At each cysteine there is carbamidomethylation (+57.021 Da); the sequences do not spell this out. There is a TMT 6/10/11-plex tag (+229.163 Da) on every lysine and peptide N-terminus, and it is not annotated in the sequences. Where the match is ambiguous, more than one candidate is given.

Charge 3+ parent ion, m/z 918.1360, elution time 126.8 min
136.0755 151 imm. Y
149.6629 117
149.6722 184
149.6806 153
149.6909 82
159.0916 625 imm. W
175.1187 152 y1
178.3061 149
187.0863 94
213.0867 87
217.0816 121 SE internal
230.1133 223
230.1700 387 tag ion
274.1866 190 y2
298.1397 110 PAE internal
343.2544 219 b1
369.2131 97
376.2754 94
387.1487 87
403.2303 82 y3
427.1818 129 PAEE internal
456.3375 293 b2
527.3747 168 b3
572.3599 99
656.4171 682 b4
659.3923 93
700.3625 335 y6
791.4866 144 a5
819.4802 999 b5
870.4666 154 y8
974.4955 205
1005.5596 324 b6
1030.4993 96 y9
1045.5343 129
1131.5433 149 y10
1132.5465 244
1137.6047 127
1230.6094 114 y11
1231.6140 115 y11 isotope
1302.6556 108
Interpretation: LIAEYWMSEVAVTCGLPAEEVR
Certainty: 0.99
Other possibilities: none close
Modified residues: only the fixed ones
Calculated mass: 2751.3815 Da
Mass error: +1.7 ppm
Matched intensity: 71%
Bond coverage: 14 of 21
Protein match: Xanthine dehydrogenase/oxidase (Xdh, Q00519)
Cleavage: one end was not made by the enzyme

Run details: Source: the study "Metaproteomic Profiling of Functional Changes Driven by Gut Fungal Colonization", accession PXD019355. The biological source of the sample is Mus musculus. Jejunal tissue lysed by bead-beating, trypsin digested, TMT 6-plex labelled, C18 nanoLC 120 min gradient, Orbitrap Fusion Lumos with MS2 and MS3 (SPS) acquisition. Sample details: material: jejunal tissue. Enzymatic digestion was performed using trypsin. Run on Orbitrap Fusion Lumos, fragmented with HCD.